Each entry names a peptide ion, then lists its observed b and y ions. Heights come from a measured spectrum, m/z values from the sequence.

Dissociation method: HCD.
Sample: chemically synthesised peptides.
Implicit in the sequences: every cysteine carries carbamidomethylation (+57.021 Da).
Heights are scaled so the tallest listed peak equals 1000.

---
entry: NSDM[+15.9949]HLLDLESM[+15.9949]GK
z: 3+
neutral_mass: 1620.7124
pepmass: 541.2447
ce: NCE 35
masses: [147.113, 202.082, 204.134, 340.668, 351.170, 398.181, 438.202, 567.244, 579.795, 601.203, 653.312, 680.328, 754.342, 795.355, 908.439, 942.399, 1021.523, 1158.582]
heights: [180, 230, 520, 30, 290, 50, 1000, 760, 160, 120, 80, 400, 40, 600, 440, 90, 200, 40]
assignment: ["y1", "b2", "y2", "y6^2", "y3", "y7^2", "y4", "y5", "y10^2", "b5", "y11^2", "y6", "y13^2", "y7", "y8", "b8", "y9", "y10"]

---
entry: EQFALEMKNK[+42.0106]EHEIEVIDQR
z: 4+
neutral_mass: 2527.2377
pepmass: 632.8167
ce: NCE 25
masses: [258.108, 266.148, 303.178, 418.204, 531.289, 560.629, 604.309, 630.357, 647.323, 685.018, 708.697, 719.370, 757.719, 759.400, 776.392, 800.406, 840.439, 872.484, 905.959, 970.481, 1001.526]
heights: [60, 40, 320, 160, 140, 20, 120, 70, 300, 440, 630, 10, 1000, 50, 60, 30, 50, 50, 30, 30, 10]
assignment: ["b2", "y4^2", "y2", "y3", "y4", "y13^3", "y14^3", "y5", "y15^3", "y16^3", "y17^3", "y11^2", "y18^3", "y6", "y12^2", "y19^3", "y13^2", "y7", "y14^2", "y15^2", "y8"]

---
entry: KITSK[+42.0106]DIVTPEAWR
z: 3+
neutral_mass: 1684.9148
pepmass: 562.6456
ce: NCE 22
masses: [242.186, 329.669, 343.234, 358.203, 380.193, 414.745, 429.727, 432.235, 464.279, 514.803, 561.278, 563.329, 600.372, 658.331, 715.398, 759.378, 828.483, 858.447, 927.551, 1028.599]
heights: [10, 650, 20, 70, 360, 150, 20, 40, 180, 500, 50, 40, 20, 1000, 240, 590, 510, 150, 340, 210]
assignment: ["b2", "y5^2", "b3", "b6^2", "y6^2", "b7^2", "y7^2", "y3", "b8^2", "b9^2", "y4", "b10^2", "b5", "y5", "b6", "y6", "b7", "y7", "b8", "b9"]

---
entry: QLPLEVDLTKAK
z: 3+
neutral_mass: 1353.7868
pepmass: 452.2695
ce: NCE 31
masses: [147.113, 218.150, 242.150, 280.692, 338.205, 346.245, 387.740, 447.293, 452.261, 508.803, 557.329, 560.377, 581.329, 675.404, 774.472, 903.515, 1016.599]
heights: [410, 360, 240, 70, 110, 320, 60, 720, 370, 130, 580, 550, 110, 1000, 530, 670, 310]
assignment: ["y1", "y2", "b2", "y5^2", "y6^2", "y3", "y7^2", "y4", "y8^2", "y9^2", "y10^2", "y5", "b5", "y6", "y7", "y8", "y9"]

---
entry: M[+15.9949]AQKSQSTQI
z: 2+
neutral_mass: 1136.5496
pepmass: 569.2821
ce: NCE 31
masses: [132.102, 219.080, 260.160, 345.666, 347.138, 361.208, 389.182, 439.705, 475.233, 503.735, 562.265, 663.331, 690.324, 777.356, 791.426, 878.404, 919.484, 990.521, 1006.462]
heights: [333, 917, 1000, 306, 819, 236, 264, 472, 194, 542, 236, 181, 986, 750, 333, 944, 222, 250, 319]
assignment: ["y1", "b2", "y2", "b6^2", "b3", "y3", "b7^2", "b8^2", "b4", "b9^2", "b5", "y6", "b6", "b7", "y7", "b8", "y8", "y9", "b9"]